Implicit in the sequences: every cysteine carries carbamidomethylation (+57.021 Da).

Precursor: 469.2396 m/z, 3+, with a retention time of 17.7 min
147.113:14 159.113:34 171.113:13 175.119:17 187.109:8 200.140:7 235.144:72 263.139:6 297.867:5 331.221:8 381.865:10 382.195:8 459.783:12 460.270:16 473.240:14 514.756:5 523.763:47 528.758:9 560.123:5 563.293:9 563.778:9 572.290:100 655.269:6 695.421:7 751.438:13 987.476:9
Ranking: {"YVPTQEEVERR": "secure"}
PTMs: none
Molecular formula: C60H96N18O21
Monoisotopic mass: 1404.6997 Da
Matched intensity: 64%
Cleavages seen: 5 of 10
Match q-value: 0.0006
Precursor neutral mass: 1404.697 Da
Order taken from the database: Y1-V2, Q5-E9
Identified fragments: 175.119 = y1 | 235.144 = a2 | 263.139 = b2 | 331.221 = y2 | 381.865 = y9^3 | 473.240 = y7^2 | 514.756 = y8-H2O^2 | 523.763 = y8^2 | 563.293 = y9-H2O^2 | 563.778 = y9-NH3^2 | 572.290 = y9^2

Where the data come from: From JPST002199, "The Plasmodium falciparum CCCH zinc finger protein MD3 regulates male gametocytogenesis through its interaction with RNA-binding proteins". BioID proximity labelling in gametocytes, streptavidin enrichment of biotinylated proteins, then LC-MS/MS proteomics. Recorded for this sample: organism: Plasmodium falciparum. Protease: trypsin. Fragmentation technique: HCD.